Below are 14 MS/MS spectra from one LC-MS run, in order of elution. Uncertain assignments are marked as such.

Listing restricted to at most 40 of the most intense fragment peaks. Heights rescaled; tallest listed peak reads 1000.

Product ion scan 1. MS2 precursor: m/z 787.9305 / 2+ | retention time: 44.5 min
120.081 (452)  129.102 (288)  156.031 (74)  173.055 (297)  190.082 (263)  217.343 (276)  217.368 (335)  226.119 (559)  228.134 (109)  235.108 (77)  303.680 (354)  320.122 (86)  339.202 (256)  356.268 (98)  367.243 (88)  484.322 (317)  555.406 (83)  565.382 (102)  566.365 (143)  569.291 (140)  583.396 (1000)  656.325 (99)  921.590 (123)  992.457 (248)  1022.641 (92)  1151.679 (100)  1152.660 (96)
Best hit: KKQVVPQLTESFNG
How sure: 0.90
Other possibilities: nothing close
Ion assignments: 120.081 (immonium F) | 173.055 (y2-NH3+) | 190.082 (y2+) | 226.119 (internal-PQ) | 228.134 (internal-QV) | 235.108 (internal-SF) | 320.122 (y3-NH3+) | 339.202 (internal-PQL) | 367.243 (b3-H2O+) | 484.322 (b4+) | 565.382 (b5-H2O+) | 566.365 (b5-NH3+) | 569.291 (internal-PQLTE) | 583.396 (b5+) | 656.325 (internal-PQLTES) | 921.590 (b8+) | 992.457 (y9+) | 1022.641 (b9+) | 1151.679 (b10+)

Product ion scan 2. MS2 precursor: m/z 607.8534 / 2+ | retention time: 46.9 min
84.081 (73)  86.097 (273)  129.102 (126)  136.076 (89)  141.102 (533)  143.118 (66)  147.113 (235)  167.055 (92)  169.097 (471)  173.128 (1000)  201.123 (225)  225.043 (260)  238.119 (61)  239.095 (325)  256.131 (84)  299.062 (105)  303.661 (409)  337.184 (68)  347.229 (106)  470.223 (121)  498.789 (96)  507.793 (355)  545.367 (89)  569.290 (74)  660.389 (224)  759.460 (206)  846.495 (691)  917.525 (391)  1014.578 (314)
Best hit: TVPASVDVVTVK
How sure: 0.99
Other possibilities: nothing close
Ion assignments: 84.081 (immonium K-NH3) | 129.102 (y1-H2O+) | 141.102 (internal-PA-CO) | 147.113 (y1+) | 169.097 (internal-PA) | 173.128 (a2+) | 201.123 (b2+) | 238.119 (internal-PAS-H2O) | 256.131 (internal-PAS) | 347.229 (y3+) | 470.223 (internal-PASVD) | 498.789 (y10-H2O++) | 507.793 (y10++) | 545.367 (y5+) | 569.290 (internal-PASVDV) | 660.389 (y6+) | 759.460 (y7+) | 846.495 (y8+) | 917.525 (y9+) | 1014.578 (y10+)

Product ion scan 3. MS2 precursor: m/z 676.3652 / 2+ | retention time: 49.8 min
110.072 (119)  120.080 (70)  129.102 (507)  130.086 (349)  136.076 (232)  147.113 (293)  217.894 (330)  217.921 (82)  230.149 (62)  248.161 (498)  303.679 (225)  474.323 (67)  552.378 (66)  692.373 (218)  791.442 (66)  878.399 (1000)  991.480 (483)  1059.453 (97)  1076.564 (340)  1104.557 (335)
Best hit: RLENYSDLLTK
How sure: 0.90
Other possibilities: nothing close
Ion assignments: 129.102 (y1-H2O+) | 130.086 (y1-NH3+) | 136.076 (immonium Y) | 147.113 (y1+) | 230.149 (y2-H2O+) | 248.161 (y2+) | 474.323 (y4+) | 878.399 (b7+) | 991.480 (b8+) | 1076.564 (a9+) | 1104.557 (b9+)

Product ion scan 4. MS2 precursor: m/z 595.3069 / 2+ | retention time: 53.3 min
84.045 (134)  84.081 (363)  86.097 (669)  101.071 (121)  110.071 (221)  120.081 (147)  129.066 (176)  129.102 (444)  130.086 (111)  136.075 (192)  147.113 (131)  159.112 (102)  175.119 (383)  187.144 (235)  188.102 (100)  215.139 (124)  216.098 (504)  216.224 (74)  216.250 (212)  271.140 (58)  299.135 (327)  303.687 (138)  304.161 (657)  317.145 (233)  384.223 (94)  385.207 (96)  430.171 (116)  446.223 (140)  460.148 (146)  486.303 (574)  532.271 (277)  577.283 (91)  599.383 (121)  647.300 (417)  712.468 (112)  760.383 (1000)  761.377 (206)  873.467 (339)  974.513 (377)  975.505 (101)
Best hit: TNTILDIDER
How sure: 0.99
Other possibilities: nothing close
Ion assignments: 84.045 (immonium E-H2O) | 86.097 (immonium L/I) | 175.119 (y1+) | 187.144 (internal-TI-CO) | 188.102 (a2+) | 215.139 (internal-TI) | 216.098 (b2+) | 299.135 (b3-H2O+) | 304.161 (y2+) | 317.145 (b3+) | 532.271 (y4+) | 647.300 (y5+) | 760.383 (y6+) | 873.467 (y7+) | 974.513 (y8+)

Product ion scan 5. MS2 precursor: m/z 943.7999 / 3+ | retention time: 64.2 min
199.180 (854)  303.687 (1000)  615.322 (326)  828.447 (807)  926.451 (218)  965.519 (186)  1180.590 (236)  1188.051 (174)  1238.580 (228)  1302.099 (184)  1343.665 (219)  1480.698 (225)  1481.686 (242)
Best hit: LLQTC[Carbamidomethyl]SLYQEIHYSQHPQEEVVK
How sure: 0.90
Other possibilities: nothing close
Ion assignments: 199.180 (a2+) | 828.447 (y7+) | 965.519 (y8+) | 1180.590 (y10+) | 1302.099 (y21++) | 1343.665 (y11+) | 1480.698 (y12+)

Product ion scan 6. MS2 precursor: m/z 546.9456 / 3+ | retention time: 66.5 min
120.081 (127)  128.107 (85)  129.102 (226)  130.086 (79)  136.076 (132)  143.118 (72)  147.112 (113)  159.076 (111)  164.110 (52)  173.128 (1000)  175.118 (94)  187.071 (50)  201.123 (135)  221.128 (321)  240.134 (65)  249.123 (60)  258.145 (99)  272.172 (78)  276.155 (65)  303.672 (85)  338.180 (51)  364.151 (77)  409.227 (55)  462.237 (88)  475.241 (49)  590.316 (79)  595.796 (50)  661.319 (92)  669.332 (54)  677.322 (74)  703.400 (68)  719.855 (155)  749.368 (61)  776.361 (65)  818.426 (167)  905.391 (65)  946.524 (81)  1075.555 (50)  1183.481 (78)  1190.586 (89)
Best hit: SITFDEKDLSNLEK
How sure: 0.99
Other possibilities: nothing close
Ion assignments: 120.081 (immonium F) | 129.102 (y1-H2O+) | 130.086 (y1-NH3+) | 147.112 (y1+) | 173.128 (a2+) | 201.123 (b2+) | 221.128 (internal-TF-CO) | 249.123 (internal-TF) | 258.145 (y2-H2O+) | 276.155 (y2+) | 364.151 (internal-TFD) | 590.316 (y5+) | 595.796 (y10++) | 669.332 (y11++) | 703.400 (y6+) | 719.855 (y12++) | 818.426 (y7+) | 946.524 (y8+) | 1075.555 (y9+) | 1190.586 (y10+)
Apparently also in the isolation window: DATGIDYEDWHYR/3 at m/z 547.57, with 175.118 (y1+) | 187.071 (b2+) | 338.180 (y2+) | 475.241 (y3+) | 661.319 (y4+) | 905.391 (y6+) | 1183.481 (y8+)

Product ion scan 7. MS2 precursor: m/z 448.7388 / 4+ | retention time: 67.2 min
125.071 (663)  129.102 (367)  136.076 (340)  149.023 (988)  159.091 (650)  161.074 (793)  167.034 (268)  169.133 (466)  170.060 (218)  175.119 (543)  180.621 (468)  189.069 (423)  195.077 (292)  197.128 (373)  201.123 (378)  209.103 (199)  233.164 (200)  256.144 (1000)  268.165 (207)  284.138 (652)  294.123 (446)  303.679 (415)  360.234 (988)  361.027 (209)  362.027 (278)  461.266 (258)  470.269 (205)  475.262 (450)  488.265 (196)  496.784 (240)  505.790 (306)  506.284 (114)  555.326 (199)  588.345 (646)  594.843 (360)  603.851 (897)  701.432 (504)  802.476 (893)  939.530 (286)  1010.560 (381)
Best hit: GMNPWPVAHTLLDGKR
How sure: 0.99
Other possibilities: nothing close
Ion assignments: 159.091 (y4+++) | 161.074 (a2+) | 169.133 (internal-PV-CO) | 175.119 (y1+) | 180.621 (y3++) | 189.069 (b2+) | 197.128 (internal-PV) | 209.103 (internal-AH) | 256.144 (internal-PW-CO) | 268.165 (y7+++) | 284.138 (internal-PW) | 360.234 (y3+) | 461.266 (y8-H2O++) | 470.269 (y8++) | 475.262 (y4+) | 496.784 (y9-H2O++) | 505.790 (y9++) | 555.326 (y10++) | 588.345 (y5+) | 594.843 (y11-H2O++) | 603.851 (y11++) | 701.432 (y6+) | 802.476 (y7+) | 939.530 (y8+) | 1010.560 (y9+)

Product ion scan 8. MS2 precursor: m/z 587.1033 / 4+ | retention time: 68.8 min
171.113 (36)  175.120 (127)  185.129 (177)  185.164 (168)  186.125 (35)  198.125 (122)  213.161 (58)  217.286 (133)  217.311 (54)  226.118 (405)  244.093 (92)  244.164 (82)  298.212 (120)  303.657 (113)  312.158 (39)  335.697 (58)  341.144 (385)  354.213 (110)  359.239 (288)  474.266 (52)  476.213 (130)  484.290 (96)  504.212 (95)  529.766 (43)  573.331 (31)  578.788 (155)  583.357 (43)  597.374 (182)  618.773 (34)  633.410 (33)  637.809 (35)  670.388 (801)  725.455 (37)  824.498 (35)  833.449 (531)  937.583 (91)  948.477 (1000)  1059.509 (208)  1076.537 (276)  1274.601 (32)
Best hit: ALIVAANQDALSLKLVQPAGKPK
How sure: 0.90
Other possibilities: nothing close
Ion assignments: 185.129 (b2+) | 244.164 (y2+) | 298.212 (b3+) | 597.374 (y6+) | 633.410 (y12++) | 725.455 (y14++) | 824.498 (y8+) | 937.583 (y9+)

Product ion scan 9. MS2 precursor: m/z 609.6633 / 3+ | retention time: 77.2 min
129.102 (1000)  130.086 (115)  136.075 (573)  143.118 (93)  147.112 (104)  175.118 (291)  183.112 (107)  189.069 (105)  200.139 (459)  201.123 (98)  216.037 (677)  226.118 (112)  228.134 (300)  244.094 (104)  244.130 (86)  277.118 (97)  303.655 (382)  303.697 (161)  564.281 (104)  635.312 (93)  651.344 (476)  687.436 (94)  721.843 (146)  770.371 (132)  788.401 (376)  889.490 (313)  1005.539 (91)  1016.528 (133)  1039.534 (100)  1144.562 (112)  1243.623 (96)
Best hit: NLDKIVQEVHTEVFR
How sure: 0.99
Other possibilities: nothing close
Ion assignments: 175.118 (y1+) | 200.139 (a2+) | 228.134 (b2+) | 564.281 (y9-NH3++) | 651.344 (y5+) | 788.401 (y6+) | 1144.562 (y9+)

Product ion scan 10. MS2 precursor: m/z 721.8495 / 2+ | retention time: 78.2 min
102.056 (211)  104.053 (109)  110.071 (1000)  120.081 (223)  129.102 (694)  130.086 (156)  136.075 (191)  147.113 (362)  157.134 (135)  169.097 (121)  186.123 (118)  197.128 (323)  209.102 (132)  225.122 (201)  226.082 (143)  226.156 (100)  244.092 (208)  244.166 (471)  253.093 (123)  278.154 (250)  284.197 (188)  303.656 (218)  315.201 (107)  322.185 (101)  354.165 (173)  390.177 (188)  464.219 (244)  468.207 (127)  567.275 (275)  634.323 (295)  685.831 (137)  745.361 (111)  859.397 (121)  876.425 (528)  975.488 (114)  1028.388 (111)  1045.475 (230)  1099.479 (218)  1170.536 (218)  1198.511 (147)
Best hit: [Gln->pyro-Glu]-QLENVNQGLGEMK
How sure: 0.99
Other possibilities: nothing close
Ion assignments: 102.056 (immonium E) | 104.053 (immonium M) | 129.102 (y1-H2O+) | 130.086 (y1-NH3+) | 147.113 (y1+) | 197.128 (a2+) | 225.122 (b2+) | 278.154 (y2+) | 354.165 (b3+) | 464.219 (y4+) | 468.207 (b4+) | 567.275 (b5+) | 634.323 (y6+) | 745.361 (y7-NH3+) | 859.397 (y8-NH3+) | 876.425 (y8+) | 975.488 (y9+)

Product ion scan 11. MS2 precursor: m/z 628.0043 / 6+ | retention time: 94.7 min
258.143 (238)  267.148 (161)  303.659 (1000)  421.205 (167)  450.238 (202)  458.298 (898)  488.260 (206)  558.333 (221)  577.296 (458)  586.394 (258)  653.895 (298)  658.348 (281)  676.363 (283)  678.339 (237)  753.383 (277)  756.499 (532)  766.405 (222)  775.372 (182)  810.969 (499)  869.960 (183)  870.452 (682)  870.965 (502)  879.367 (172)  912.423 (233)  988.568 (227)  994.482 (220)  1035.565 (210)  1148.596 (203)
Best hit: VVVTGYGVTSPIGHTPEDFWNSLHDGKIGIKPITK
How sure: 0.60
Other possibilities: nothing close
Ion assignments: 258.143 (internal-VTG) | 458.298 (y4+) | 586.394 (y5+) | 653.895 (y12++) | 658.348 (b7-H2O+) | 676.363 (b7+) | 756.499 (y7+) | 810.969 (y15++)

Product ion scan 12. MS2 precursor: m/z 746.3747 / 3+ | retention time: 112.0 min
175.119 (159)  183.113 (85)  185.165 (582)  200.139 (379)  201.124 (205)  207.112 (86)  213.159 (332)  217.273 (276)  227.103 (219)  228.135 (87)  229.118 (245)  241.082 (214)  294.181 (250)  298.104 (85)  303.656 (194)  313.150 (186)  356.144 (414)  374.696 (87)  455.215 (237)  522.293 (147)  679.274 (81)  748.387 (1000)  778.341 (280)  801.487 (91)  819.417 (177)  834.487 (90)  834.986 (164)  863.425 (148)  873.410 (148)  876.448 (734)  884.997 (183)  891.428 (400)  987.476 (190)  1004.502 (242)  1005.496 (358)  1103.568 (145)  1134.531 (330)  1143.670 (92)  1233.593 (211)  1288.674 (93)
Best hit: VIFMDDGIIVEEGAPEEVFK
How sure: 0.99
Other possibilities: nothing close
Ion assignments: 185.165 (a2+) | 201.124 (internal-VE-CO) | 213.159 (b2+) | 227.103 (internal-PE) | 229.118 (internal-VE) | 294.181 (y2+) | 356.144 (internal-PEE) | 374.696 (y6++) | 455.215 (internal-PEEV) | 522.293 (y4+) | 748.387 (y6+) | 778.341 (b7+) | 819.417 (y7+) | 873.410 (b8-H2O+) | 876.448 (y8+) | 891.428 (b8+) | 987.476 (y9-H2O+) | 1004.502 (b9+) | 1005.496 (y9+) | 1103.568 (b10+) | 1134.531 (y10+) | 1233.593 (y11+)

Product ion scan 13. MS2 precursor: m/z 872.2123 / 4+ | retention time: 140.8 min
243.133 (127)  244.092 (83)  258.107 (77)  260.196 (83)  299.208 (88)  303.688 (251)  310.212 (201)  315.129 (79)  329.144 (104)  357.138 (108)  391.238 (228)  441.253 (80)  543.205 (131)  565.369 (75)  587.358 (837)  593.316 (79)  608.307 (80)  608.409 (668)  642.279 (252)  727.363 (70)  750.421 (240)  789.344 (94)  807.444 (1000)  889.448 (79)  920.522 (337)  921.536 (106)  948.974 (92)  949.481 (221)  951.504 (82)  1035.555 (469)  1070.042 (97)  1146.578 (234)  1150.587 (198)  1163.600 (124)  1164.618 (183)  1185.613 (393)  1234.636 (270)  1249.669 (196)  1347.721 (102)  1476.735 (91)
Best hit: AKVPVIPGSDGEVFTAQEALEIAQDIGYPVMLK
How sure: 0.90
Other possibilities: nothing close
Ion assignments: 243.133 (internal-LE) | 244.092 (internal-QD) | 258.107 (internal-QE) | 260.196 (y2+) | 299.208 (b3+) | 310.212 (internal-PVI) | 315.129 (internal-AQD) | 329.144 (internal-AQE) | 357.138 (internal-PGSD) | 391.238 (y3+) | 441.253 (internal-PVML) | 543.205 (internal-PGSDGE) | 587.358 (y5+) | 608.409 (b6+) | 750.421 (y6+) | 807.444 (y7+) | 920.522 (y8+) | 948.974 (b19++) | 1035.555 (y9+) | 1070.042 (b21++) | 1146.578 (y10-NH3+) | 1150.587 (b12+) | 1163.600 (y10+) | 1234.636 (y11+) | 1249.669 (b13+) | 1347.721 (y12+)

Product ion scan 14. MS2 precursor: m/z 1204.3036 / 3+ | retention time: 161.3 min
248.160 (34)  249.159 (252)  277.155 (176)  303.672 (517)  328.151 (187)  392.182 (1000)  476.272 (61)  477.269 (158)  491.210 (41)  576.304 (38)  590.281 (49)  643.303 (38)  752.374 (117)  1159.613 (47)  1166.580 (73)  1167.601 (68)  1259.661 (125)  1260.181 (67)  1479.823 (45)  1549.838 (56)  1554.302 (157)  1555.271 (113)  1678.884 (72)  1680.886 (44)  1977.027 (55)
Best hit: LYDIPETYVAELNLNALEAALKSDLVFEDITK
How sure: 0.90
Other possibilities: nothing close
Ion assignments: 248.160 (y2+) | 249.159 (a2+) | 277.155 (b2+) | 328.151 (internal-PET) | 392.182 (b3+) | 476.272 (y4+) | 491.210 (internal-PETY) | 590.281 (internal-PETYV) | 752.374 (y6+) | 1166.580 (y10+) | 1549.838 (y14+) | 1678.884 (y15+) | 1977.027 (y18+)

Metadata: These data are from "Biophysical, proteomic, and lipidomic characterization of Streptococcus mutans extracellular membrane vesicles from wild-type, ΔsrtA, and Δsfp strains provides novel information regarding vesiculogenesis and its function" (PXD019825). The specimen is from Streptococcus mutans serotype C. The sample: material: cytoplasmic membrane; medium: Terleckyj defined medium; genotype: wild type. enzyme=trypsin. Which instrument? Q Exactive HF.